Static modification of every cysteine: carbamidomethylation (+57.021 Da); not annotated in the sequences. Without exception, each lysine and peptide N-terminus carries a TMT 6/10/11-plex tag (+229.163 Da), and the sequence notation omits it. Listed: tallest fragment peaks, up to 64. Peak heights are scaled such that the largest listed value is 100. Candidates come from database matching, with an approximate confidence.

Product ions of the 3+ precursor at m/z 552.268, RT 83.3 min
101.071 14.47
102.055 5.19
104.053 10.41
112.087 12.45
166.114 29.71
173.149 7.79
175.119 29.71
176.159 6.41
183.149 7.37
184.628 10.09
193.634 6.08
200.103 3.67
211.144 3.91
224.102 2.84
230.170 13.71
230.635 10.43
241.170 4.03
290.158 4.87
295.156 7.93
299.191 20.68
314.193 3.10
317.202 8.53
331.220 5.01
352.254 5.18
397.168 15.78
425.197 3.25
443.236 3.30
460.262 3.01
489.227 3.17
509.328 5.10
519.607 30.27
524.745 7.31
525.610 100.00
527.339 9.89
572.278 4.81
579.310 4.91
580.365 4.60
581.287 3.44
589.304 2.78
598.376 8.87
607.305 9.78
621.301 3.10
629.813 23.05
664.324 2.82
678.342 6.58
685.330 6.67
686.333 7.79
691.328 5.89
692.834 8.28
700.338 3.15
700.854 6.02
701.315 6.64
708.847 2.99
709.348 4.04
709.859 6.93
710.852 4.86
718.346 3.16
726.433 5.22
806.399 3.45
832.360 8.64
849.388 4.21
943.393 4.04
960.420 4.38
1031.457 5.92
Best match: S(+79.97)PLAQMEEERR (prob. 99%)
Formula: C62[13C]4H113N19[15N]O25PS; Matched intensity: 56%; Bond coverage: 10 of 10; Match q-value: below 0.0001; From protein: Septin-7 (Septin7, O55131); Location: 333-343; Protein's organism: Mus musculus; Neutral mass: 1653.782 Da; Stretches of unproven order: none
Peak annotations:
101.07 → immonium Q
102.06 → immonium E
104.05 → immonium M
112.09 → immonium R-NH3
166.11 → y(2)^2
175.12 → y(1)
183.15 → internal PL-CO
200.10 → internal AQ
211.14 → internal PL
230.17 → tag ion
230.64 → y(3)^2
295.16 → y(4)^2
314.19 → y(2)-NH3
331.22 → y(2)
397.17 → b(1)
425.20 → y(6)^2
443.24 → y(3)-NH3
460.26 → y(3)
489.23 → y(7)^2
509.33 → b(3)-H3PO4
519.61 → parent-H3PO4^3
524.75 → y(8)^2
572.28 → y(4)-NH3
579.31 → a(3)
580.37 → b(4)-H3PO4
581.29 → y(9)^2
589.30 → y(4)
607.31 → b(3)
621.30 → y(10)-NH3^2
629.81 → y(10)^2
678.34 → b(4)
700.34 → y(5)-H2O
701.32 → y(5)-NH3
718.35 → y(5)
806.40 → b(5)
832.36 → y(6)-NH3
849.39 → y(6)
960.42 → y(7)-NH3
1031.46 → y(8)-NH3

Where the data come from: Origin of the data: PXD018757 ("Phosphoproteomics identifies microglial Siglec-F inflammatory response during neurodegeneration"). This sample is of Mus musculus origin. enzyme=trypsin. The peptide ions were fragmented by HCD.